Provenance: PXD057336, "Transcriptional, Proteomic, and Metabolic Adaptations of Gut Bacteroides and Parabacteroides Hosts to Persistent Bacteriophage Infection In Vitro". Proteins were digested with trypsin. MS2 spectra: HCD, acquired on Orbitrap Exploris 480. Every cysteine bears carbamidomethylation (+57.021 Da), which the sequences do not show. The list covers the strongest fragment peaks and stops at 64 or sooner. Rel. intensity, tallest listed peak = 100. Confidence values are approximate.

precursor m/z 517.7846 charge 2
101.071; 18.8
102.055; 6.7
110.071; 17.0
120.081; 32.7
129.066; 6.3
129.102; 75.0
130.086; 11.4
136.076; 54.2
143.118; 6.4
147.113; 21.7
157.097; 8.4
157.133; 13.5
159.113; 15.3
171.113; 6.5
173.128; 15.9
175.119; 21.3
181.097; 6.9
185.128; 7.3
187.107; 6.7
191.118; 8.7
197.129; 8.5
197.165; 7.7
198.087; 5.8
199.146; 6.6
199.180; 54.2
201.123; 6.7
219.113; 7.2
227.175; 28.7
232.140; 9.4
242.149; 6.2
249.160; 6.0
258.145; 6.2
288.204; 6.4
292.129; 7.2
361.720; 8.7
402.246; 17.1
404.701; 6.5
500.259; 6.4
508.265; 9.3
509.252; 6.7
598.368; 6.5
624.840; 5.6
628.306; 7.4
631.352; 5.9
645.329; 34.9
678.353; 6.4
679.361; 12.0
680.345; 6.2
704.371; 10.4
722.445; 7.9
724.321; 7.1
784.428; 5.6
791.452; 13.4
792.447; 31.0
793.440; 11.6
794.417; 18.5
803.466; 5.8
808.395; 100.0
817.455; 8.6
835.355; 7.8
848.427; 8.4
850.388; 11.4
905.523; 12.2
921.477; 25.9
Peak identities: 175.119: y1 | 232.140: y2 | 402.246: y4 | 645.329: y6 | 808.395: y7 | 404.701: y7^2 | 921.477: y8 | 227.175: b2 | 628.306: y6-17 | 199.180: a2 | 101.071: imm. Q | 136.076: imm. Y
Best match: ILYQDAVGR
Confidence: confident, 99%
Other candidates: none
Modifications: none
Mass error: -1.0 ppm
Intensity explained: 40%
Bonds covered: 6 of 8
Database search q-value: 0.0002